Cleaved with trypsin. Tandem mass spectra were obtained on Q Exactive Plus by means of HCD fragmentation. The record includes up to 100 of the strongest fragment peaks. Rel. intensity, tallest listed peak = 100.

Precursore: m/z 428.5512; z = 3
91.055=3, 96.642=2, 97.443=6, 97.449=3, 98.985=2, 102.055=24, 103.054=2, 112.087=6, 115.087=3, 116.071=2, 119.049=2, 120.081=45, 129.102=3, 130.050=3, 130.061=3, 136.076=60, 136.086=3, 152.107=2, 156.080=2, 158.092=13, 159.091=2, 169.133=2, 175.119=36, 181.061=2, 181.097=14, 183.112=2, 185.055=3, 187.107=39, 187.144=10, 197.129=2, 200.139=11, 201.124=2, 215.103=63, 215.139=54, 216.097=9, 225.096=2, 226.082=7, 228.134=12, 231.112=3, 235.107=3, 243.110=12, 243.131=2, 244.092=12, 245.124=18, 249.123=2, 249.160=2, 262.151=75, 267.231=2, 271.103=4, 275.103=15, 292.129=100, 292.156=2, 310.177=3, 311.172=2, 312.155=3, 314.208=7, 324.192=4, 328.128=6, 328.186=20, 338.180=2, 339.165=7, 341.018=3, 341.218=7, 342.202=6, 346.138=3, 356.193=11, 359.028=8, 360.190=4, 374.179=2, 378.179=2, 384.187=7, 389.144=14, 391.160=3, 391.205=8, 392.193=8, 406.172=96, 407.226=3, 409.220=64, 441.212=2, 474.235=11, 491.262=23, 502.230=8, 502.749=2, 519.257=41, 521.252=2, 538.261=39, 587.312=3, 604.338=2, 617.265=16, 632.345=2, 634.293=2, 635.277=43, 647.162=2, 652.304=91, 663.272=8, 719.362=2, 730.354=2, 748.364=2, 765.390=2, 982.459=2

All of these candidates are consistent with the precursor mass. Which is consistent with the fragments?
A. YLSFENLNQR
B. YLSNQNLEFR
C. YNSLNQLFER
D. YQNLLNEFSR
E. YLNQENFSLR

Candidate D, YQNLLNEFSR.

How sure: 99%
Fragment annotation: 292.129 -> b2, 406.172 -> b3, 652.304 -> y5, 262.151 -> y2, 409.220 -> y3, 136.076 -> imm(Y), 120.081 -> imm(F), 635.277 -> y5-NH3, 519.257 -> b4, 538.261 -> y4, 175.119 -> y1, 102.055 -> imm(E), 491.262 -> a4, 245.124 -> y2-NH3, 275.103 -> b2-NH3, 389.144 -> b3-NH3, 158.092 -> y1-NH3, 244.092 -> internal-NE, 243.110 -> internal-QN, 228.134 -> internal-NL, 356.193 -> internal-QNL, 200.139 -> internal-NL-CO, 216.097 -> internal-NE-CO, 391.205 -> y3-H2O, 392.193 -> y3-NH3, 502.230 -> b4-NH3, 341.218 -> internal-NLL, 226.082 -> internal-NE-H2O, 112.087 -> imm(R-NH3), 235.107 -> internal-FS, 391.160 -> internal-NEF, 632.345 -> b5, 748.364 -> y6-NH3, 634.293 -> y5-H2O, 765.390 -> y6, 378.179 -> a3